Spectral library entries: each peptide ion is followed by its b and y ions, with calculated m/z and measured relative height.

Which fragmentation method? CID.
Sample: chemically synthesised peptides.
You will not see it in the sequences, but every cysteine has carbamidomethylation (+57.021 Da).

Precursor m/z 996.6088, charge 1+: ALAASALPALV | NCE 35
399.260 <250>(y4) 414.235 <30>(b5) 485.272 <200>(b6) 512.344 <120>(y5) 583.381 <20>(y6)
598.356 <769>(b7) 670.413 <30>(y7) 695.409 <100>(b8) 741.451 <30>(y8) 766.446 <390>(b9)
812.488 <20>(y9) 879.530 <999>(b10) 925.572 <10>(y10)

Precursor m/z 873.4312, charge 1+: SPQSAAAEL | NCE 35
313.151 <60>(b3) 400.183 <30>(b4) 471.220 <110>(b5) 542.257 <280>(b6) 561.288 <30>(y6)
613.294 <400>(b7) 689.346 <70>(y7) 742.337 <999>(b8)

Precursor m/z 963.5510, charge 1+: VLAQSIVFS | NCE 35
284.197 <20>(b3) 412.255 <120>(b4) 499.287 <130>(b5) 552.303 <50>(y5) 612.372 <639>(b6)
680.361 <360>(y6) 711.440 <959>(b7) 751.398 <300>(y7) 858.508 <999>(b8)

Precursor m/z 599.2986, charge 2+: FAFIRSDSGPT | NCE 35
217.118 <303>(y2) 219.113 <303>(b2) 274.140 <107>(y3) 361.172 <107>(y4) 366.181 <375>(b3)
419.216 <89>(b7++) 476.199 <54>(y5) 479.265 <143>(b4) 490.246 <642>(y9++) 491.243 <285>(b9++)
525.764 <250>(y10++) 539.769 <446>(b10++) 563.231 <321>(y6) 635.366 <410>(b5) 719.332 <820>(y7)
722.398 <71>(b6) 832.416 <606>(y8) 837.425 <446>(b7) 924.457 <446>(b8) 979.484 <999>(y9)
981.479 <856>(b9) 1050.521 <54>(y10)

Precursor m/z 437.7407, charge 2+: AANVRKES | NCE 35
143.081 <60>(b2) 235.092 <30>(y2) 257.124 <60>(b3) 320.698 <40>(b6++) 356.193 <40>(b4)
363.187 <140>(y3) 366.704 <519>(y6++) 385.219 <999>(b7++) 402.222 <300>(y7++) 512.294 <80>(b5)
519.289 <130>(y4) 618.357 <90>(y5) 640.389 <200>(b6) 732.400 <210>(y6) 769.432 <10>(b7)